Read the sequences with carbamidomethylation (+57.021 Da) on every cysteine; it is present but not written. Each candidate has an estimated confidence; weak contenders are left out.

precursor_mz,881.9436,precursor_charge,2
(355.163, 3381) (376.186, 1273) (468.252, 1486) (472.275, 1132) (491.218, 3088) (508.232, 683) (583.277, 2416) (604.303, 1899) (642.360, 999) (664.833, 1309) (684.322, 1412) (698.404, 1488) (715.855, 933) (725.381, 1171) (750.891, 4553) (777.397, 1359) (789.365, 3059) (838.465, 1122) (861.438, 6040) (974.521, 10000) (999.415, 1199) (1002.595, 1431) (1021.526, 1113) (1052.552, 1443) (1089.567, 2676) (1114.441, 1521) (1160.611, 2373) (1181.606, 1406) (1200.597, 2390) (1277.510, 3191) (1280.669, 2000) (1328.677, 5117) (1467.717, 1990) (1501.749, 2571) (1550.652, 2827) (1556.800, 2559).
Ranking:
- FEVDIKELPEQIDTS (confidence 99%)
Calculated mass: 1761.8673 Da
Precursor error: +3.1 ppm
Matched intensity: 52%
Cleavages seen: 8 of 14
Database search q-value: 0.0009
Measured neutral mass: 1761.873 Da
What each peak is: 355.16 int PEQ, 376.19 b3, 491.22 b4, 583.28 int PEQID, 604.30 b5, 664.83 b11^2+, 684.32 int PEQIDT, 789.37 y7, 861.44 b7, 974.52 b8, 1200.60 b10, 1328.68 b11, 1556.80 b13

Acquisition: The material is from Arabidopsis thaliana. In vivo substrate trapping of the chloroplast chaperone CLPC1 in Arabidopsis thaliana. Rosette leaf extracts from plants expressing STREPII-tagged CLPC1 wild type or a Walker B trap mutant were affinity purified and analysed by gel-slice LC-MS/MS to find enriched interactors. Strep-Tactin XT affinity purification, SDS-PAGE, 6 gel slices per lane, in-gel trypsin digestion, nanoLC C18 100 min gradient, Q Exactive data-dependent MS/MS. The sample: material: rosette leaf, StrepTactin affinity eluate. Digested with trypsin. What were the spectra measured on? Q Exactive.